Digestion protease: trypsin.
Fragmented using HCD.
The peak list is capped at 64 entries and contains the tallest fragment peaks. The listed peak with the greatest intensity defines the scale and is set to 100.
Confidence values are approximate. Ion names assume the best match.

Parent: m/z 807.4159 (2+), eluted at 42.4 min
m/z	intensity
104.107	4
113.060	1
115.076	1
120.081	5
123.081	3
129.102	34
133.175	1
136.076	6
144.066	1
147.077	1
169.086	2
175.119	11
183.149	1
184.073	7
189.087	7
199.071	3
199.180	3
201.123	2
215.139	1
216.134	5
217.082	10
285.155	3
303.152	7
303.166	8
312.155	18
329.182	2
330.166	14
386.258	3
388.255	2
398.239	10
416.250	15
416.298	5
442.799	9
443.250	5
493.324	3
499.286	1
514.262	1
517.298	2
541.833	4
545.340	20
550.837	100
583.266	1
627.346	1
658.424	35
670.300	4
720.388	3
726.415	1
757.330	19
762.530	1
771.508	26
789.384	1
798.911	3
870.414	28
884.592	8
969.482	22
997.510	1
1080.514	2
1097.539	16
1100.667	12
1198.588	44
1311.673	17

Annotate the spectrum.
175.119 is y1, 583.266 is y4, 670.300 is y5, 757.330 is y6, 870.414 is y7, 969.482 is y8, 1097.539 is y9, 1198.588 is y10, 1311.673 is y11, 720.388 is y12++, 303.166 is b3, 416.250 is b4, 517.298 is b5, 1080.514 is y9-NH3, 285.155 is b3-H2O, 398.239 is b4-H2O, 499.286 is b5-H2O, 627.346 is b6-H2O, 726.415 is b7-H2O, 147.077 is a2, 388.255 is a4, 798.911 is precursor-NH3++, 329.182 is internal-TQV, 120.081 is imm. F

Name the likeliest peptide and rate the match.
  SSKITQVISSC(cam)FTR: 99%

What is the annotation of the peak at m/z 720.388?
The ion y12++ accounts for m/z 720.388: the last 12 residues (KITQVISSCFTR), charge 2+.